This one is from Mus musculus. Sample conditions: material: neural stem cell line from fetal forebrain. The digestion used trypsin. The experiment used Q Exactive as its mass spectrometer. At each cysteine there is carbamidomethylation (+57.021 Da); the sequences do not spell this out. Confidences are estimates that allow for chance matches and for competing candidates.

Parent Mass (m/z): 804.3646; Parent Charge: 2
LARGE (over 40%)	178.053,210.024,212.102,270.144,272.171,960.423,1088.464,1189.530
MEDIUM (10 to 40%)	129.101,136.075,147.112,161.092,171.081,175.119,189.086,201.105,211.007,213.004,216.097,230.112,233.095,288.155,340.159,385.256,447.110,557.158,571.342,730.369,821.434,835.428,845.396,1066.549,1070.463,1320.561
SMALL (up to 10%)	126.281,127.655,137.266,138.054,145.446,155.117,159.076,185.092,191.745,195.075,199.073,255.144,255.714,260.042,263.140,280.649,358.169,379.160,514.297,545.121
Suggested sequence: TSVMTQDDSEELPR
Conf.: confident, 99%
Not ruled out: nothing close
Modified residues: none
Chemical formula: C64H106N18O28S
Monoisotopic mass: 1606.7145 Da
Matched intensity: 51%
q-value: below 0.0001
Protein match: Nuclear pore complex protein Nup107 (Nup107, Q8BH74)
Location: 468-481
Precursor neutral mass: 1606.715 Da
Labelled peaks: 161.092 is a2, 175.119 is y1, 189.086 is b2, 212.102 is internal-TQ-H2O, 230.112 is internal-TQ, 233.095 is internal-MT, 255.144 is y2-NH3, 270.144 is b3-H2O, 272.171 is y2, 288.155 is b3, 385.256 is y3, 514.297 is y4, 730.369 is y6, 845.396 is y7, 960.423 is y8, 1070.463 is y9-H2O, 1189.530 is y10, 1320.561 is y11